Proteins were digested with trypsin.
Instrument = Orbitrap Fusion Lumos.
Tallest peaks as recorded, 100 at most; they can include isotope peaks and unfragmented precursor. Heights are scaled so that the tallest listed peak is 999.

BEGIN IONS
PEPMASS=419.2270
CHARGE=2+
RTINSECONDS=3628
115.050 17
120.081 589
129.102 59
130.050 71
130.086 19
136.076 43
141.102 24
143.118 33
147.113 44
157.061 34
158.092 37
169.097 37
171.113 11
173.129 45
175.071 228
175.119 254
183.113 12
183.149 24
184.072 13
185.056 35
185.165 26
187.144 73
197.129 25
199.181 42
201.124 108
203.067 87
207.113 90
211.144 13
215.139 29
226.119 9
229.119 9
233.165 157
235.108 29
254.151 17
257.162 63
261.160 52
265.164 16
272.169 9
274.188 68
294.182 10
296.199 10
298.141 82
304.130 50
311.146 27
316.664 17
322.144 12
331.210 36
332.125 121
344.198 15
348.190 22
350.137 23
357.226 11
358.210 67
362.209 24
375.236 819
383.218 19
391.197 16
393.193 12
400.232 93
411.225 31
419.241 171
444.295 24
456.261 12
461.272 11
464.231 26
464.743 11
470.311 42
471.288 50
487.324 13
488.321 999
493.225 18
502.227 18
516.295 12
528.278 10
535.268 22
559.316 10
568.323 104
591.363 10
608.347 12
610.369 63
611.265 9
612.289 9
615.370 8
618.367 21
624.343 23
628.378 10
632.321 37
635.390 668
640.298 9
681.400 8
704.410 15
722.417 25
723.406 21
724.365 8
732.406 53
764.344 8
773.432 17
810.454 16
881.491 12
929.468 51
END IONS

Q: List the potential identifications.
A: DSFITVR, 0.99

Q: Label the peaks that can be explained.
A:
488.321 y4
375.236 y3
635.390 y5
120.081 Imm-F
175.119 y1
175.071 a2
233.165 int FI-CO
332.125 b3-H2O
201.124 int TV
207.113 int SF-CO
203.067 b2
187.144 int IT-CO
274.188 y2
358.210 y3-NH3
257.162 y2-NH3
261.160 int FI
173.129 int TV-CO
470.311 y4-H2O
158.092 y1-NH3
185.056 b2-H2O
235.108 int SF
215.139 int IT
722.417 y6
197.129 int IT-H2O
362.209 int FIT
350.137 b3
348.190 int SFI
618.367 y5-NH3
344.198 int FIT-H2O
704.410 y6-H2O
322.144 a3
183.113 int TV-H2O
357.226 y3-H2O